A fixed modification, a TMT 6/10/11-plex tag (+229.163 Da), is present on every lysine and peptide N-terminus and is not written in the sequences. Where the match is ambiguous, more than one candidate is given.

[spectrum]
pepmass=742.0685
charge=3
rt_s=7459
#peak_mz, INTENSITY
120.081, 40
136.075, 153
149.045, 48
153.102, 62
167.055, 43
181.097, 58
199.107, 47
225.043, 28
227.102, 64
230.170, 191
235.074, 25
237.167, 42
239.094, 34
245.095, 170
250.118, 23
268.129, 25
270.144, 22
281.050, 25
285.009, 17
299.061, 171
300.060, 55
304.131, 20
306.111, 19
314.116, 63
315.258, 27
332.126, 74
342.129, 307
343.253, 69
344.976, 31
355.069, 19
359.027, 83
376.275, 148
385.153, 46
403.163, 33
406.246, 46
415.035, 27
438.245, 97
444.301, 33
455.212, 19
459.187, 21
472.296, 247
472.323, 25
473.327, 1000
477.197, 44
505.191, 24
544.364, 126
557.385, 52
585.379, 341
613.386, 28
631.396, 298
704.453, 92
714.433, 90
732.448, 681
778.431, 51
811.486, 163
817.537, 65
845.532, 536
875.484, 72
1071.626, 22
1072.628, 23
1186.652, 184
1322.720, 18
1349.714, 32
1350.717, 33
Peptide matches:
#1 LELFLPEDYPM[+15.9949]SAPK, probability 99%
Formula: C98[13C]8H164N18[15N]2O29S
Precursor mass error: -3.0 ppm
Intensity explained: 86%
Backbone bonds with an ion: 13 of 14
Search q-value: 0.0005
Organism: Drosophila melanogaster
Residues the ladder does not order: P6-E7
Fragment ions: 473.327 -> y2 | 732.448 -> b4 | 845.532 -> b5 | 585.379 -> b3 | 342.129 -> PED internal | 631.396 -> y4 | 472.296 -> b2 | 230.170 -> whole tag | 1186.652 -> b8 | 245.095 -> PM[+15.9949] internal | 811.486 -> y6-CH4SO | 136.075 -> imm(Y) | 376.275 -> y1 | 544.364 -> y3 | 438.245 -> y6(2+) | 704.453 -> a4 | 714.433 -> b4-H2O | 332.126 -> PM[+15.9949]S internal | 875.484 -> y6 | 343.253 -> b1 | 817.537 -> a5 | 227.102 -> PE internal | 314.116 -> PM[+15.9949]S-H2O internal | 557.385 -> a3 | 778.431 -> y5 | 199.107 -> PE-CO internal | 406.246 -> y6-CH4SO(2+) | 237.167 -> y2(2+) | 120.081 -> imm(F) | 403.163 -> PM[+15.9949]SA internal | 444.301 -> a2 | 1350.717 -> b9 M+1 | 1349.714 -> b9 | 613.386 -> y4-H2O | 315.258 -> a1 | 235.074 -> M[+15.9949]S internal | 505.191 -> PEDY internal | 1072.628 -> b7 M+1 | 1071.626 -> b7 | 306.111 -> M[+15.9949]SA internal | 455.212 -> LPED internal

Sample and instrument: The material is from Drosophila melanogaster. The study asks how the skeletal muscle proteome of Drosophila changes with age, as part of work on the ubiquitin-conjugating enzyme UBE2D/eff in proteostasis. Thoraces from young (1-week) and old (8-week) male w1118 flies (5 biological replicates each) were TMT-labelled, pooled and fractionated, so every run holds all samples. Sample details: run type: fraction series; strain: w1118; material: thorax (skeletal muscle), male; mixed conditions: age 1 week and 8 weeks; fraction: 2. Digestion protease: trypsin. Fragmentation by HCD; spectra measured on Orbitrap Fusion.